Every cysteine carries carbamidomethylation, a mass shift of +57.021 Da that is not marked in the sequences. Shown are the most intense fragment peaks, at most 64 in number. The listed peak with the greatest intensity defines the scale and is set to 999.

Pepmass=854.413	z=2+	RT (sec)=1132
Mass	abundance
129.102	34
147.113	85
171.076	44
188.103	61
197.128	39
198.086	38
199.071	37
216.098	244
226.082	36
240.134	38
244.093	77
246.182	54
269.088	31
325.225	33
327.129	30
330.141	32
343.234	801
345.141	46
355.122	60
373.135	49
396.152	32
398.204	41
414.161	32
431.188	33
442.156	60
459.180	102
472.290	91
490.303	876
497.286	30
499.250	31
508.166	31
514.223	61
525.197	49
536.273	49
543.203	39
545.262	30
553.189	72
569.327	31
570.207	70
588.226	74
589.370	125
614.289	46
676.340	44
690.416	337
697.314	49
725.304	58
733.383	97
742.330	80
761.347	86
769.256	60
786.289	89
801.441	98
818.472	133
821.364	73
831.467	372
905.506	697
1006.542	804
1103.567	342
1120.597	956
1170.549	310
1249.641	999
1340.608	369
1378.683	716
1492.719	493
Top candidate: NTNEENTSQTVFPVK 99%
Chemical formula: C72H114N20O28
Matched intensity: 72%
From protein: Uncharacterized protein (PPAR00522_LOCUS11504, A0A7S0V208)
Precursor neutral mass: 1706.811 Da
Ions assigned:
y1-H2O 129.102
y1 147.113
a2 188.103
internal PV 197.128
b2-H2O 198.086
b2-NH3 199.071
b2 216.098
internal NE-H2O 226.082
internal NE 244.093
y2 246.182
y3-H2O 325.225
internal TNE-H2O 327.129
b3 330.141
y3 343.234
internal TNE 345.141
internal NEE-H2O 355.122
internal NEE 373.135
a4 431.188
b4-NH3 442.156
b4 459.180
y4-H2O 472.290
y4 490.303
b5-H2O 570.207
b5 588.226
y5 589.370
y6 690.416
b7-NH3 786.289
y7-NH3 801.441
y7 818.472
y8 905.506
y10-NH3 1103.567
y10 1120.597
y11 1249.641
y12 1378.683
y13 1492.719

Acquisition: Source species: Polytomella sp. SAG 198.80. Recorded for this sample: strain: SAG 198.80; material: cells; medium: HAP medium with acetate (1 gC/L); time: exponential growth phase. The sample was digested using trypsin. MS/MS acquired on Q Exactive HF.